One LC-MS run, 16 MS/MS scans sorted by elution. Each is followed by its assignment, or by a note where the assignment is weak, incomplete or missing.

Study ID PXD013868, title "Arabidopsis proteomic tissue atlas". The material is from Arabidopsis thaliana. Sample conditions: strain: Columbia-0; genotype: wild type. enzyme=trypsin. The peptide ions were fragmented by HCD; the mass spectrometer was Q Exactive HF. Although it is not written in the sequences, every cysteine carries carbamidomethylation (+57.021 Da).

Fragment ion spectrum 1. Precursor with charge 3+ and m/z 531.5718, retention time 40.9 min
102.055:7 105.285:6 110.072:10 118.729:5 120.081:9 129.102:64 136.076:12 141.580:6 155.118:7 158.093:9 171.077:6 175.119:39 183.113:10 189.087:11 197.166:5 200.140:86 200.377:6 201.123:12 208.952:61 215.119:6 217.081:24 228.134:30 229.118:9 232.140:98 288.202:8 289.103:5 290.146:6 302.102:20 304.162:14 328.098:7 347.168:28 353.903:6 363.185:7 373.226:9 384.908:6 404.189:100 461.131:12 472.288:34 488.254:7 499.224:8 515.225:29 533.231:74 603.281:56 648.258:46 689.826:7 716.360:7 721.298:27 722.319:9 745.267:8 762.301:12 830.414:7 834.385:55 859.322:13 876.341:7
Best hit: KIMDDLNNDEGDGR as its M+1 isotope 99%
Backbone bonds with an ion: 11 of 13
Ion assignments:
102.055:7[imm(E)] 105.285:6[?] 110.072:10[?] 118.729:5[?] 120.081:9[?] 129.102:64[?] 136.076:12[?] 141.580:6[?] 155.118:7[?] 158.093:9[y1-NH3] 171.077:6[?] 175.119:39[y1] 183.113:10[?] 189.087:11[?] 197.166:5[?] 200.140:86[internal LN-CO] 200.377:6[?] 201.123:12[internal DL-CO] 208.952:61[?] 215.119:6[?] 217.081:24[?] 228.134:30[internal LN] 229.118:9[internal DL] 232.140:98[y2] 288.202:8[?] 289.103:5[?] 290.146:6[?] 302.102:20[?] 304.162:14[?] 328.098:7[?] 347.168:28[y3] 353.903:6[?] 363.185:7[?] 373.226:9[b3] 384.908:6[?] 404.189:100[y4] 461.131:12[?] 472.288:34[?] 488.254:7[b4] 499.224:8[?] 515.225:29[y5-H2O] 533.231:74[y5] 603.281:56[b5] 648.258:46[y6] 689.826:7[?] 716.360:7[b6] 721.298:27[?] 722.319:9[?] 745.267:8[y7-NH3] 762.301:12[y7] 830.414:7[b7] 834.385:55[?] 859.322:13[y8-NH3] 876.341:7[y8]

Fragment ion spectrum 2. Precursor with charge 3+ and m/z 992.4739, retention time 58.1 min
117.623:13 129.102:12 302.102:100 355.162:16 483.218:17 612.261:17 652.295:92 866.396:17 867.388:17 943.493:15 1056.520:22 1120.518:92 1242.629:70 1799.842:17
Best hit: TSQKQEQLGLEPEQQEPELEPSSSM(ox)K as its M+2 isotope 60% or another sequence or form 40%
Ion assignments:
117.623:13[?] 129.102:12[y1-H2O] 302.102:100[?] 355.162:16[internal PEQ] 483.218:17[internal PEQQ] 612.261:17[internal PEQQE] 652.295:92[y6] 866.396:17[y15(2+)] 867.388:17[?] 943.493:15[b8] 1056.520:22[y10-CH4SO] 1120.518:92[y10] 1242.629:70[b11] 1799.842:17[?]

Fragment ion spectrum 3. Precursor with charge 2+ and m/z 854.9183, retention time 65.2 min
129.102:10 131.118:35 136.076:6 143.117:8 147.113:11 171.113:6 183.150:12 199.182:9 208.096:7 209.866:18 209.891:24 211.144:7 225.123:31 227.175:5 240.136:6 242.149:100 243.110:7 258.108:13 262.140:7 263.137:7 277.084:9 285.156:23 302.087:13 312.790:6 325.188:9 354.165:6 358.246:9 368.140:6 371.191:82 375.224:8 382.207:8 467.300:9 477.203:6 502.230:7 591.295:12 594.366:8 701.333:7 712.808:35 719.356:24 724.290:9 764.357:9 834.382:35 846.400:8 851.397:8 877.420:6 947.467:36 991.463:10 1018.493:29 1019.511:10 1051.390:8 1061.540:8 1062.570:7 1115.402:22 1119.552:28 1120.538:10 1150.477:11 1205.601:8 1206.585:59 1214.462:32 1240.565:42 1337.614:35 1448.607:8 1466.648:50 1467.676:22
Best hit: LQEMSTALDQSELDK as its M+1 isotope 90%
Backbone bonds with an ion: 12 of 14
Ion assignments:
129.102:10[y1-H2O] 131.118:35[?] 136.076:6[?] 143.117:8[?] 147.113:11[y1] 171.113:6[?] 183.150:12[?] 199.182:9[?] 208.096:7[?] 209.866:18[?] 209.891:24[?] 211.144:7[?] 225.123:31[b2-NH3] 227.175:5[?] 240.136:6[?] 242.149:100[b2] 243.110:7[?] 258.108:13[internal QE] 262.140:7[y2] 263.137:7[?] 277.084:9[?] 285.156:23[?] 302.087:13[?] 312.790:6[?] 325.188:9[?] 354.165:6[b3-NH3] 358.246:9[?] 368.140:6[?] 371.191:82[b3] 375.224:8[y3] 382.207:8[?] 467.300:9[?] 477.203:6[?] 502.230:7[b4] 591.295:12[y5] 594.366:8[?] 701.333:7[?] 712.808:35[?] 719.356:24[y6] 724.290:9[?] 764.357:9[?] 834.382:35[y7] 846.400:8[?] 851.397:8[?] 877.420:6[?] 947.467:36[y8] 991.463:10[?] 1018.493:29[y9] 1019.511:10[?] 1051.390:8[?] 1061.540:8[?] 1062.570:7[?] 1115.402:22[?] 1119.552:28[y10] 1120.538:10[?] 1150.477:11[?] 1205.601:8[?] 1206.585:59[y11] 1214.462:32[?] 1240.565:42[?] 1337.614:35[y12] 1448.607:8[?] 1466.648:50[y13] 1467.676:22[?]

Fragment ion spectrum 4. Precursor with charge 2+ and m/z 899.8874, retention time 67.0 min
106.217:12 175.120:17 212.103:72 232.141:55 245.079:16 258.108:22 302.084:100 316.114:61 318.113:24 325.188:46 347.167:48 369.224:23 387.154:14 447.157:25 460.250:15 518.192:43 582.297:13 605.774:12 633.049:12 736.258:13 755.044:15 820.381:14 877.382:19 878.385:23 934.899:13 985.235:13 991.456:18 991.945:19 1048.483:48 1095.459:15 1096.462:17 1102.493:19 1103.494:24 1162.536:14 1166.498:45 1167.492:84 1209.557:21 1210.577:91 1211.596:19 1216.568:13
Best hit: AMDEAIAAM(ox)NGMDLDGR as its M+2 isotope 98%
Backbone bonds with an ion: 10 of 16
Ion assignments:
106.217:12[?] 175.120:17[y1] 212.103:72[?] 232.141:55[y2] 245.079:16[?] 258.108:22[?] 302.084:100[?] 316.114:61[internal DEA] 318.113:24[b3] 325.188:46[?] 347.167:48[y3] 369.224:23[?] 387.154:14[?] 447.157:25[b4] 460.250:15[y4] 518.192:43[b5] 582.297:13[?] 605.774:12[?] 633.049:12[?] 736.258:13[?] 755.044:15[?] 820.381:14[?] 877.382:19[y8] 878.385:23[y8 M+1] 934.899:13[?] 985.235:13[?] 991.456:18[?] 991.945:19[?] 1048.483:48[?] 1095.459:15[y10] 1096.462:17[y10 M+1] 1102.493:19[y11-CH4SO] 1103.494:24[y11-CH4SO M+1] 1162.536:14[?] 1166.498:45[y11] 1167.492:84[y11 M+1] 1209.557:21[?] 1210.577:91[?] 1211.596:19[?] 1216.568:13[?]

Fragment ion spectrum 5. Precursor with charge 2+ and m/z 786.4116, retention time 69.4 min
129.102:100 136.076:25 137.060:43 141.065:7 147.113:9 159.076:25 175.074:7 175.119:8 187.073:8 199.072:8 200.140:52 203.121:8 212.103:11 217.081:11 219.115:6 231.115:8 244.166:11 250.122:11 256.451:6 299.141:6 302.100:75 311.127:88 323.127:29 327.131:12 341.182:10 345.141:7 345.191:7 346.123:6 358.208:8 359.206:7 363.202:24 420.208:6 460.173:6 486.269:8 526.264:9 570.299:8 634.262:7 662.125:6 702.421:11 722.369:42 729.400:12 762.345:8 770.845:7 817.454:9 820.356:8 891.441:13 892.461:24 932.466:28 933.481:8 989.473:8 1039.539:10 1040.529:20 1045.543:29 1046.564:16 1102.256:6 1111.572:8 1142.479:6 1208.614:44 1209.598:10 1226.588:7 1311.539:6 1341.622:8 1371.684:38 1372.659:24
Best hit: AKYYLDDTAEIIR as its M+1 isotope 99%
Backbone bonds with an ion: 7 of 12
Ion assignments:
129.102:100[?] 136.076:25[imm(Y)] 137.060:43[?] 141.065:7[?] 147.113:9[?] 159.076:25[?] 175.074:7[?] 175.119:8[y1] 187.073:8[?] 199.072:8[?] 200.140:52[b2] 203.121:8[?] 212.103:11[?] 217.081:11[?] 219.115:6[?] 231.115:8[?] 244.166:11[?] 250.122:11[?] 256.451:6[?] 299.141:6[?] 302.100:75[?] 311.127:88[?] 323.127:29[?] 327.131:12[?] 341.182:10[?] 345.141:7[?] 345.191:7[b3-H2O] 346.123:6[?] 358.208:8[?] 359.206:7[?] 363.202:24[b3] 420.208:6[?] 460.173:6[?] 486.269:8[?] 526.264:9[b4] 570.299:8[?] 634.262:7[?] 662.125:6[?] 702.421:11[y6] 722.369:42[?] 729.400:12[?] 762.345:8[?] 770.845:7[?] 817.454:9[y7] 820.356:8[?] 891.441:13[?] 892.461:24[?] 932.466:28[y8] 933.481:8[?] 989.473:8[?] 1039.539:10[?] 1040.529:20[?] 1045.543:29[y9] 1046.564:16[?] 1102.256:6[?] 1111.572:8[?] 1142.479:6[?] 1208.614:44[y10] 1209.598:10[?] 1226.588:7[?] 1311.539:6[?] 1341.622:8[?] 1371.684:38[y11] 1372.659:24[?]

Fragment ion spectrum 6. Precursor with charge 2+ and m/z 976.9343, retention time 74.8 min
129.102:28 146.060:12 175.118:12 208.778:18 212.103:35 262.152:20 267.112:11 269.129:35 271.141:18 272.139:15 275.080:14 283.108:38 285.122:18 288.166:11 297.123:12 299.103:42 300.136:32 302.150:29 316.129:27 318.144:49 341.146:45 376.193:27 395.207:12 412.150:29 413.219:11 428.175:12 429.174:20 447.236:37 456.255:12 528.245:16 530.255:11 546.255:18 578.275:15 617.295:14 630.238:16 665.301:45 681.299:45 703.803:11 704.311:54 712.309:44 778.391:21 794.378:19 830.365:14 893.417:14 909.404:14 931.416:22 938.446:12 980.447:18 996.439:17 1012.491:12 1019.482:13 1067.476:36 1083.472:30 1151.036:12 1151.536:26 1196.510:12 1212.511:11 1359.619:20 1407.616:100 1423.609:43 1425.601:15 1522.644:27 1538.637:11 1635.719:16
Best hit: VW(diox)LDPNESSDISMANSR 90%
Backbone bonds with an ion: 14 of 16
Ion assignments:
129.102:28[?] 146.060:12[?] 175.118:12[y1] 208.778:18[?] 212.103:35[?] 262.152:20[y2] 267.112:11[?] 269.129:35[?] 271.141:18[?] 272.139:15[?] 275.080:14[?] 283.108:38[?] 285.122:18[?] 288.166:11[?] 297.123:12[?] 299.103:42[?] 300.136:32[b2-H2O] 302.150:29[?] 316.129:27[?] 318.144:49[b2] 341.146:45[internal PNE] 376.193:27[y3] 395.207:12[?] 412.150:29[?] 413.219:11[b3-H2O] 428.175:12[internal PNES] 429.174:20[?] 447.236:37[y4] 456.255:12[?] 528.245:16[b4-H2O] 530.255:11[?] 546.255:18[b4] 578.275:15[y5] 617.295:14[?] 630.238:16[internal PNESSD] 665.301:45[y6] 681.299:45[?] 703.803:11[?] 704.311:54[y13(2+)] 712.309:44[?] 778.391:21[y7] 794.378:19[?] 830.365:14[?] 893.417:14[y8] 909.404:14[?] 931.416:22[?] 938.446:12[?] 980.447:18[y9] 996.439:17[?] 1012.491:12[?] 1019.482:13[?] 1067.476:36[y10] 1083.472:30[?] 1151.036:12[?] 1151.536:26[?] 1196.510:12[y11] 1212.511:11[?] 1359.619:20[?] 1407.616:100[y13] 1423.609:43[?] 1425.601:15[?] 1522.644:27[y14] 1538.637:11[?] 1635.719:16[y15]

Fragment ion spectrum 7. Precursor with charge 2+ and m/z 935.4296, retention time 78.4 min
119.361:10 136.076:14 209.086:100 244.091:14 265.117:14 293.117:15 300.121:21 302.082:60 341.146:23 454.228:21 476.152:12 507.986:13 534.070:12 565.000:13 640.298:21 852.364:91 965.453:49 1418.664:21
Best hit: EYASPNEILPDGFM(ox)NR as its M+1 isotope 90%
Backbone bonds with an ion: 5 of 15
Ion assignments:
119.361:10[?] 136.076:14[imm(Y)] 209.086:100[?] 244.091:14[internal NE] 265.117:14[a2] 293.117:15[b2] 300.121:21[?] 302.082:60[?] 341.146:23[internal PNE] 454.228:21[internal PNEI] 476.152:12[?] 507.986:13[?] 534.070:12[?] 565.000:13[?] 640.298:21[y5] 852.364:91[y7] 965.453:49[y8] 1418.664:21[y12]

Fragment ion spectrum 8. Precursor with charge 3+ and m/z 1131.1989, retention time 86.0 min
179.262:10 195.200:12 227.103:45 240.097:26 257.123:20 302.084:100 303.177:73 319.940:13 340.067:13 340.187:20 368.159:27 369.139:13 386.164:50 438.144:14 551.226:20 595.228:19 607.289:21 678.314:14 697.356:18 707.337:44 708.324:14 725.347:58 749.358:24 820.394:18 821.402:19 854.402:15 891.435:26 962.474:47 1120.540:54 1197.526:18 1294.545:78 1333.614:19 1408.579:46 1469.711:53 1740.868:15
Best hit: QQEPEIPGDKEAVDN(deam)GNVYSVSAAAAAAMTGNGK as its M+1 isotope 70% or QQEPEIPGDKEAVDNGN(deam)VYSVSAAAAAAMTGNGK as its M+1 isotope 15%
Ion assignments for the first candidate:
179.262:10[?] 195.200:12[?] 227.103:45[internal EP] 240.097:26[b2-NH3] 257.123:20[b2] 302.084:100[?] 303.177:73[?] 319.940:13[?] 340.067:13[?] 340.187:20[internal PEI] 368.159:27[b3-H2O] 369.139:13[b3-NH3] 386.164:50[b3] 438.144:14[?] 551.226:20[?] 595.228:19[b5-NH3] 607.289:21[y6] 678.314:14[y7] 697.356:18[?] 707.337:44[b6-H2O] 708.324:14[b6-NH3] 725.347:58[b6] 749.358:24[y8] 820.394:18[y9] 821.402:19[y9 M+1] 854.402:15[?] 891.435:26[y10] 962.474:47[y11] 1120.540:54[y13] 1197.526:18[?] 1294.545:78[?] 1333.614:19[y28(2+)] 1408.579:46[?] 1469.711:53[y16] 1740.868:15[?]

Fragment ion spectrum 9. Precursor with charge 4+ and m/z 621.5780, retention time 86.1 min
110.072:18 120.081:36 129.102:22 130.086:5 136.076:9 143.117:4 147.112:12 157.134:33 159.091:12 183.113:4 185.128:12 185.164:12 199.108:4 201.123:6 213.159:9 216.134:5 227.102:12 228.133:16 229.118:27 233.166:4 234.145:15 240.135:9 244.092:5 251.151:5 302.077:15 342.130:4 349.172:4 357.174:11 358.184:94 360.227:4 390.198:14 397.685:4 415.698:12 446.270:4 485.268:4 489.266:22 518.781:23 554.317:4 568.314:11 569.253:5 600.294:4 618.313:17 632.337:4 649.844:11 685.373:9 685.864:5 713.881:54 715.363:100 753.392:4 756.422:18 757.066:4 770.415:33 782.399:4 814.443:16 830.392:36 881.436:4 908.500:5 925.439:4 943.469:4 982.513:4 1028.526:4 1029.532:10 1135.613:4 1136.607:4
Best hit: LNEKFPGLHVYAGIIDPEVNEK as its M+1 isotope 99%
Backbone bonds with an ion: 16 of 21
Ion assignments:
110.072:18[imm(H)] 120.081:36[imm(F)] 129.102:22[y1-H2O] 130.086:5[y1-NH3] 136.076:9[imm(Y)] 143.117:4[?] 147.112:12[y1] 157.134:33[?] 159.091:12[?] 183.113:4[?] 185.128:12[?] 185.164:12[?] 199.108:4[internal PE-CO] 201.123:6[internal ID-CO] 213.159:9[?] 216.134:5[?] 227.102:12[internal PE] 228.133:16[b2] 229.118:27[internal ID] 233.166:4[?] 234.145:15[?] 240.135:9[?] 244.092:5[internal NE] 251.151:5[internal LH] 302.077:15[?] 342.130:4[internal DPE] 349.172:4[?] 357.174:11[b3] 358.184:94[y6(2+)] 360.227:4[?] 390.198:14[y3] 397.685:4[?] 415.698:12[y7(2+)] 446.270:4[?] 485.268:4[b4] 489.266:22[y4] 518.781:23[b9(2+)] 554.317:4[?] 568.314:11[b10(2+)] 569.253:5[internal PEVNE] 600.294:4[y5-H2O] 618.313:17[y5] 632.337:4[b5] 649.844:11[b11(2+)] 685.373:9[b12(2+)] 685.864:5[?] 713.881:54[b13(2+)] 715.363:100[y6] 753.392:4[?] 756.422:18[?] 757.066:4[?] 770.415:33[b14(2+)] 782.399:4[?] 814.443:16[?] 830.392:36[y7] 881.436:4[?] 908.500:5[?] 925.439:4[?] 943.469:4[y8] 982.513:4[?] 1028.526:4[?] 1029.532:10[?] 1135.613:4[b10] 1136.607:4[b10 M+1]

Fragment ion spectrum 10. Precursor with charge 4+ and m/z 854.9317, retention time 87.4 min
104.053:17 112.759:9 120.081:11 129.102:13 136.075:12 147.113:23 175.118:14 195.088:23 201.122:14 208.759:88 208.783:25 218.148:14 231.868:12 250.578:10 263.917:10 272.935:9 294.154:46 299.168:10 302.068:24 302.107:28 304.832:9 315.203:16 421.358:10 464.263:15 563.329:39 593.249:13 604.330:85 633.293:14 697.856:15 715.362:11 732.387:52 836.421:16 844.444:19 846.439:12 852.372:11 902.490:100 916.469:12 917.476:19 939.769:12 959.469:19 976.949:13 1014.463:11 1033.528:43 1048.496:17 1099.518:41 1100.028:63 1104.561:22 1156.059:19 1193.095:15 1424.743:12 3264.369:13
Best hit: GHVVAVTGDGTNDAPALHEADIGLAMGIQGTEVAK as its M+2 isotope 90%
Backbone bonds with an ion: 14 of 34
Ion assignments:
104.053:17[imm(M)] 112.759:9[?] 120.081:11[?] 129.102:13[y1-H2O] 136.075:12[?] 147.113:23[y1] 175.118:14[?] 195.088:23[b2] 201.122:14[y2-NH3] 208.759:88[?] 208.783:25[?] 218.148:14[y2] 231.868:12[?] 250.578:10[?] 263.917:10[?] 272.935:9[?] 294.154:46[b3] 299.168:10[internal GIQ] 302.068:24[?] 302.107:28[?] 304.832:9[?] 315.203:16[?] 421.358:10[?] 464.263:15[b5] 563.329:39[b6] 593.249:13[?] 604.330:85[y6] 633.293:14[?] 697.856:15[?] 715.362:11[y7-NH3] 732.387:52[y7] 836.421:16[b9] 844.444:19[?] 846.439:12[?] 852.372:11[?] 902.490:100[y9] 916.469:12[?] 917.476:19[?] 939.769:12[?] 959.469:19[?] 976.949:13[?] 1014.463:11[b21(2+)] 1033.528:43[y10] 1048.496:17[?] 1099.518:41[b23(2+)] 1100.028:63[b23(2+) M+1] 1104.561:22[y11] 1156.059:19[b24(2+)] 1193.095:15[?] 1424.743:12[?] 3264.369:13[?]

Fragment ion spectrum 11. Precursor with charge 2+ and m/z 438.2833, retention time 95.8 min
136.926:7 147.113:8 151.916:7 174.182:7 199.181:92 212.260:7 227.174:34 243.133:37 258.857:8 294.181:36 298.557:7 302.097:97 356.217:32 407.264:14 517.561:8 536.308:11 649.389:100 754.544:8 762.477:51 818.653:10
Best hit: ILLEIFK 85% or LLEILFK 5%
Another sequence also explains some of the peaks.
Backbone bonds with an ion: 6 of 6
Ion assignments for the first candidate:
136.926:7[?] 147.113:8[y1] 151.916:7[?] 174.182:7[?] 199.181:92[a2] 212.260:7[?] 227.174:34[b2] 243.133:37[internal LE] 258.857:8[?] 294.181:36[y2] 298.557:7[?] 302.097:97[?] 356.217:32[internal LLE] 407.264:14[y3] 517.561:8[?] 536.308:11[y4] 649.389:100[y5] 754.544:8[?] 762.477:51[y6] 818.653:10[?]

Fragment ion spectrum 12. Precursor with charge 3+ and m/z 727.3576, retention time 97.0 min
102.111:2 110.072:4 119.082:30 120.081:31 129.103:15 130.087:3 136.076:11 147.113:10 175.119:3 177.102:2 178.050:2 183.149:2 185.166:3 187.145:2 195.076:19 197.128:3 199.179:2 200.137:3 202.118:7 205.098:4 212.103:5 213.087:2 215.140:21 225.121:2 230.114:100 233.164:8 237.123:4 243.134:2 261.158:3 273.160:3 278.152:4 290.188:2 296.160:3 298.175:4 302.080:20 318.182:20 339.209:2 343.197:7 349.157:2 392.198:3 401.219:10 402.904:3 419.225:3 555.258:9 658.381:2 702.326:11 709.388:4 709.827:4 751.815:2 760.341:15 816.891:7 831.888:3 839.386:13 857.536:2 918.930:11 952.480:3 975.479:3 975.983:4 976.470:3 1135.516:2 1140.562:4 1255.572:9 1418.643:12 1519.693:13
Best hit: TQIGFITYDSTLHFYNMK as its M+1 isotope 99%
Backbone bonds with an ion: 14 of 17
Ion assignments:
102.111:2[?] 110.072:4[imm(H)] 119.082:30[?] 120.081:31[imm(F)] 129.103:15[y1-H2O] 130.087:3[y1-NH3] 136.076:11[imm(Y)] 147.113:10[y1] 175.119:3[?] 177.102:2[internal GF-CO] 178.050:2[?] 183.149:2[?] 185.166:3[?] 187.145:2[internal IT-CO] 195.076:19[?] 197.128:3[internal IT-H2O] 199.179:2[?] 200.137:3[?] 202.118:7[a2] 205.098:4[internal GF] 212.103:5[b2-H2O] 213.087:2[b2-NH3] 215.140:21[internal IT] 225.121:2[?] 230.114:100[b2] 233.164:8[internal FI-CO] 237.123:4[?] 243.134:2[?] 261.158:3[internal FI] 273.160:3[?] 278.152:4[y2] 290.188:2[?] 296.160:3[?] 298.175:4[?] 302.080:20[?] 318.182:20[internal IGF] 339.209:2[?] 343.197:7[b3] 349.157:2[?] 392.198:3[y3] 401.219:10[?] 402.904:3[?] 419.225:3[?] 555.258:9[y4] 658.381:2[?] 702.326:11[y5] 709.388:4[?] 709.827:4[y11(2+)] 751.815:2[?] 760.341:15[y12(2+)] 816.891:7[y13(2+)] 831.888:3[?] 839.386:13[y6] 857.536:2[?] 918.930:11[y15(2+)] 952.480:3[y7] 975.479:3[y16(2+)] 975.983:4[y16(2+) M+1] 976.470:3[?] 1135.516:2[?] 1140.562:4[y9] 1255.572:9[y10] 1418.643:12[y11] 1519.693:13[y12]

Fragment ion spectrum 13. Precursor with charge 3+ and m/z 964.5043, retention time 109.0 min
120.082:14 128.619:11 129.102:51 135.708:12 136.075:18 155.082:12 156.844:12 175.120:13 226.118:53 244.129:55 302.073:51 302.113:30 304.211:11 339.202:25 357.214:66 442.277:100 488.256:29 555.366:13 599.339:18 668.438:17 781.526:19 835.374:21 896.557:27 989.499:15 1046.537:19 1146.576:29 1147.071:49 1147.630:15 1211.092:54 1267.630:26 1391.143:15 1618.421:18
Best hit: DKILEGSGIGNEEYETMKDILLPLGR as its M+1 isotope 90%
Backbone bonds with an ion: 11 of 25
Ion assignments:
120.082:14[?] 128.619:11[?] 129.102:51[?] 135.708:12[?] 136.075:18[imm(Y)] 155.082:12[?] 156.844:12[?] 175.120:13[y1] 226.118:53[b2-H2O] 244.129:55[b2] 302.073:51[?] 302.113:30[?] 304.211:11[?] 339.202:25[b3-H2O] 357.214:66[b3] 442.277:100[y4] 488.256:29[internal MKDI] 555.366:13[y5] 599.339:18[b5] 668.438:17[y6] 781.526:19[y7] 835.374:21[?] 896.557:27[y8] 989.499:15[y17(2+)] 1046.537:19[?] 1146.576:29[y21(2+)] 1147.071:49[y21(2+) M+1] 1147.630:15[?] 1211.092:54[y22(2+)] 1267.630:26[y23(2+)] 1391.143:15[?] 1618.421:18[?]

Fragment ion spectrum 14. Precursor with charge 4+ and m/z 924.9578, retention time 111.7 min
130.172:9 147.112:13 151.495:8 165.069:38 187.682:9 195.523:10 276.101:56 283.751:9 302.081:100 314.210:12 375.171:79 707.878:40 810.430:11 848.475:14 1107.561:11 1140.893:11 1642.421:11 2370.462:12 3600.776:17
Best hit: M(ox)QVSSDSDISDLDSLKFDAPLPSHMQLSFNLLK as its M+2 isotope 60% or another sequence or form 40%
Ion assignments:
130.172:9[?] 147.112:13[y1] 151.495:8[?] 165.069:38[?] 187.682:9[?] 195.523:10[?] 276.101:56[b2] 283.751:9[?] 302.081:100[?] 314.210:12[?] 375.171:79[b3] 707.878:40[y12(2+)] 810.430:11[?] 848.475:14[y15(2+)] 1107.561:11[y30(3+)] 1140.893:11[?] 1642.421:11[?] 2370.462:12[?] 3600.776:17[?]

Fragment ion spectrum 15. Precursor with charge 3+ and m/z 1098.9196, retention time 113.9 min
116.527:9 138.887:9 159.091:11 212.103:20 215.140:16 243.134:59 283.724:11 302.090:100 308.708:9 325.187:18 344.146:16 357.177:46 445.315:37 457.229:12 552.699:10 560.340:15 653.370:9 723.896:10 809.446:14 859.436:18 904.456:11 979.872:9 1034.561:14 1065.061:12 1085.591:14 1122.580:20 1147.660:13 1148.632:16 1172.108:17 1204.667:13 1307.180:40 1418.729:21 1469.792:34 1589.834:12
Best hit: LENPNLGTLVN(deam)PISGWGISESDVEVIDLGKK 45% or LENPNLGTLVNPISGWGISESDVEVIDLGKK as its M+1 isotope 40% or another sequence or form 15%
The extra dalton could be deamidation or an isotope peak.
Ion assignments for the first candidate:
116.527:9[?] 138.887:9[?] 159.091:11[imm(W)] 212.103:20[internal NP] 215.140:16[a2] 243.134:59[b2] 283.724:11[?] 302.090:100[?] 308.708:9[?] 325.187:18[internal PNL] 344.146:16[internal DVE] 357.177:46[b3] 445.315:37[y4] 457.229:12[internal EVID] 552.699:10[?] 560.340:15[y5] 653.370:9[?] 723.896:10[?] 809.446:14[?] 859.436:18[?] 904.456:11[?] 979.872:9[?] 1034.561:14[b10-NH3] 1065.061:12[y20(2+)] 1085.591:14[?] 1122.580:20[y21(2+)] 1147.660:13[?] 1148.632:16[?] 1172.108:17[y22(2+)] 1204.667:13[?] 1307.180:40[?] 1418.729:21[y13] 1469.792:34[?] 1589.834:12[?]

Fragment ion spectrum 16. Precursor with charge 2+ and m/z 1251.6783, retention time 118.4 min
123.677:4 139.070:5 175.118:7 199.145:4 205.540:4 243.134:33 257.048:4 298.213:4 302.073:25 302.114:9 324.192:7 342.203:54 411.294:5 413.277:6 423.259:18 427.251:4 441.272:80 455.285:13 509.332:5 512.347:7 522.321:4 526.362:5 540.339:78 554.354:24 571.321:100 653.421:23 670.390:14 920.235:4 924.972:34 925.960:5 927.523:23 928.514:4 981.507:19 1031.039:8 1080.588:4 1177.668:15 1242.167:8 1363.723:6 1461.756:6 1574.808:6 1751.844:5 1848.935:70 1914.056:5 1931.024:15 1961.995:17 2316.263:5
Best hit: ELVVVLPDCLADHIGSLVPGIER as its M+1 isotope 99%
Backbone bonds with an ion: 13 of 22
Ion assignments:
123.677:4[?] 139.070:5[?] 175.118:7[y1] 199.145:4[internal VV] 205.540:4[?] 243.134:33[b2] 257.048:4[?] 298.213:4[internal VVV] 302.073:25[?] 302.114:9[?] 324.192:7[b3-H2O] 342.203:54[b3] 411.294:5[internal LVVV] 413.277:6[a4] 423.259:18[b4-H2O] 427.251:4[?] 441.272:80[b4] 455.285:13[?] 509.332:5[?] 512.347:7[a5] 522.321:4[b5-H2O] 526.362:5[?] 540.339:78[b5] 554.354:24[?] 571.321:100[y5] 653.421:23[b6] 670.390:14[y6] 920.235:4[?] 924.972:34[y17(2+)] 925.960:5[?] 927.523:23[y9] 928.514:4[?] 981.507:19[y18(2+)] 1031.039:8[y19(2+)] 1080.588:4[y20(2+)] 1177.668:15[y11] 1242.167:8[p-H2O(2+)] 1363.723:6[y13] 1461.756:6[b13] 1574.808:6[b14] 1751.844:5[y16] 1848.935:70[y17] 1914.056:5[?] 1931.024:15[b18] 1961.995:17[y18] 2316.263:5[?]